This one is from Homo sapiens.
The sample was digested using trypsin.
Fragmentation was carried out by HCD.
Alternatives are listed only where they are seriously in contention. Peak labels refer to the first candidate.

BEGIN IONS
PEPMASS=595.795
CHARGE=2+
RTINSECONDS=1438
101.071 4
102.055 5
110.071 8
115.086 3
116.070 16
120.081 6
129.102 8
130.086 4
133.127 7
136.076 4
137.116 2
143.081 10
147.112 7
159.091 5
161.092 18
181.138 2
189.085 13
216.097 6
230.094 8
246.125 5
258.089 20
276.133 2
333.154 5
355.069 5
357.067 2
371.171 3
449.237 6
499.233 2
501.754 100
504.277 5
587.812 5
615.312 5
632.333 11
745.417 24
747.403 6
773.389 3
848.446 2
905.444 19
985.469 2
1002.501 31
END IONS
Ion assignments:
- y1, 147.112
- y5, 504.277
- y6, 632.333
- y7, 745.417
- y8, 905.444
- y9, 1002.501
- y9++, 501.754
- b2, 189.085
- y1-H2O, 129.102
- y1-NH3, 130.086
- y6-NH3, 615.312
- y9-NH3, 985.469
- a2, 161.092
- PC(cam)-CO internal, 230.094
- PC(cam) internal, 258.089
- PC(cam)I internal, 371.171
- PC(cam)IQ internal, 499.233
- immonium Q, 101.071
Best candidate: STPC(cam)IQNGSVK (confidence 0.99)
PTMs: carbamidomethylation on C4
Chemical formula: C48H83N15O18S
Calculated mass: 1189.5761 Da
Bonds covered: 6 of 10
Order not shown by the fragments: S1-T2, N7-V10